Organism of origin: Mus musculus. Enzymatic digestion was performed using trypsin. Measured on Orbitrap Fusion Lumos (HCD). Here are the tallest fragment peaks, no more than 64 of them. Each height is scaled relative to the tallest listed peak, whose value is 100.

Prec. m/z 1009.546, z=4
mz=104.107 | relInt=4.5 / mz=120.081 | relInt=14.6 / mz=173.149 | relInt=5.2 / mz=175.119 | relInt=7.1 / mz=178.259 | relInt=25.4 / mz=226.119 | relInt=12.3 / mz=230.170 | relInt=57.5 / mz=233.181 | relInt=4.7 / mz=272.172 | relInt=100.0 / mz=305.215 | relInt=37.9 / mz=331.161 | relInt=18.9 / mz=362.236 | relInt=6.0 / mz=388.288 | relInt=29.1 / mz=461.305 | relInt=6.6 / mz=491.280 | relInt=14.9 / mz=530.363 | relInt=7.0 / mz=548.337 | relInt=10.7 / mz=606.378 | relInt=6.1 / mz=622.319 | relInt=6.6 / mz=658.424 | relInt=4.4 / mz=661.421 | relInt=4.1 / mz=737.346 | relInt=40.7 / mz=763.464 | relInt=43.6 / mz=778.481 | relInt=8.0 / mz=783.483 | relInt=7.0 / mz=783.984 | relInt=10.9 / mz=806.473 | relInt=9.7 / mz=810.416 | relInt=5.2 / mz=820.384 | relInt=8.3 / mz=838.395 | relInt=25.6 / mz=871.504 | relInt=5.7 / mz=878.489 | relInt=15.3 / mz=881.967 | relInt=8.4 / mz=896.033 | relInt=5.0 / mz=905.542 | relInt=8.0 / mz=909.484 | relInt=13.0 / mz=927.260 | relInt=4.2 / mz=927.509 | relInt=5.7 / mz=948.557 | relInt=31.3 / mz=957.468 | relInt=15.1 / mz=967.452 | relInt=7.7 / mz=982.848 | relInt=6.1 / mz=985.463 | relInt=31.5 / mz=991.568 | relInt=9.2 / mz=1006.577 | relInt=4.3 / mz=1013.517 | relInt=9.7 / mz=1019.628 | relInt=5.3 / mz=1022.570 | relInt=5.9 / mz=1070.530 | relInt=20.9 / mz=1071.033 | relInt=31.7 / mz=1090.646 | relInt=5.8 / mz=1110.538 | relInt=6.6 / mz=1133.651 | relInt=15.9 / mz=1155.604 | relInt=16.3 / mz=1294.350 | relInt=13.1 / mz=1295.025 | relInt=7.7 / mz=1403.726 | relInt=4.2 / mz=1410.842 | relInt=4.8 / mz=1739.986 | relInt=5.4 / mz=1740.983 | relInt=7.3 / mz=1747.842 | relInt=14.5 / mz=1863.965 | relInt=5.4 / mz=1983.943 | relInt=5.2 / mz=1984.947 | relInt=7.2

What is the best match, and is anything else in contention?
(+304.21)-GEMDTFPTFK(+304.21)FDDPK(+304.21)FEVIDK(+304.21)PQS
Conf.: 99%
Lower-ranked matches: none found

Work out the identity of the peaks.
763.464 y4, 737.346 b4, 305.215 cleaved tag, 1071.033 b13(2+) isotope, 985.463 b6, 948.557 y11(2+), 838.395 b5, 1070.530 b13(2+), 331.161 y3, 878.489 y5, 957.468 a6, 491.280 b2, 120.081 Imm-F, 806.473 internal PK(+304.21)FE, 991.568 y6, 881.967 b10(2+), 820.384 b5-H2O, 778.481 internal PTFK(+304.21), 905.542 internal PK(+304.21)FEV, 967.452 b6-H2O, 1110.538 b14-NH3(2+), 622.319 b3, 362.236 b1, 1090.646 y7, 658.424 internal K(+304.21)PQ, 661.421 internal IDK(+304.21)